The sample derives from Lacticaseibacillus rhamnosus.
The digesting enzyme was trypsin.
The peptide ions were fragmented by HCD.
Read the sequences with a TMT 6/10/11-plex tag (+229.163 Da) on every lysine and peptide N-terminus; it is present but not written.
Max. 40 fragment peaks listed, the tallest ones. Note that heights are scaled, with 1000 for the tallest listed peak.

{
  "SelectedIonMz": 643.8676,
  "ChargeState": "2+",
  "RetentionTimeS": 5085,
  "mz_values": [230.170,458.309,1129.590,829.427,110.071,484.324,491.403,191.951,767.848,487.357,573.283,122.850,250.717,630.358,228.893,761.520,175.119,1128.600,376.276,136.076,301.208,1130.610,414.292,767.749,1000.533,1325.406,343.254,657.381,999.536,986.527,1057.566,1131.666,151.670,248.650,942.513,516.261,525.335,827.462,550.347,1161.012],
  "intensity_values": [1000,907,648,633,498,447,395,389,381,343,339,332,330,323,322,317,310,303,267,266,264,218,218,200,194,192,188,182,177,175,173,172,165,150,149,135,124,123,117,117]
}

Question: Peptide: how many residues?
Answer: 11 residues in total.

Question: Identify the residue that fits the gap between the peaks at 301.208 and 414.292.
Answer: The interval measures 113.084 and matches leucine or isoleucine (L/I), residue mass 113.084.

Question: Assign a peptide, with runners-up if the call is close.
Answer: ALAGN(deam)GDLGIR
Certainty: very high

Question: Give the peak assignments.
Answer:
| m/z | ion |
|---|---|
| 230.170 | intact tag |
| 458.309 | y_4 |
| 829.427 | b_7 |
| 630.358 | y_6 |
| 175.119 | y_1 |
| 301.208 | b_1 |
| 414.292 | b_2 |
| 1000.533 | b_9 isotope |
| 657.381 | b_5 |
| 999.536 | b_9 |
| 986.527 | y_10 |
| 942.513 | b_8 |

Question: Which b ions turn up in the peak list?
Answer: b1, b2, b5, b7, b8 and b9.

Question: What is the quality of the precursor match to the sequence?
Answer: Using the theoretical m/z of 643.8669, one obtains an error of +1.0 ppm.

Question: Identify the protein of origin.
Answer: Phosphopentomutase (deoB, A0AAP8IZX9), residues 356 to 366.

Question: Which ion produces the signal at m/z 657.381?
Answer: You are looking at b_5 at m/z 657.381, which corresponds to the first 5 residues (ALAGN), charge 1+.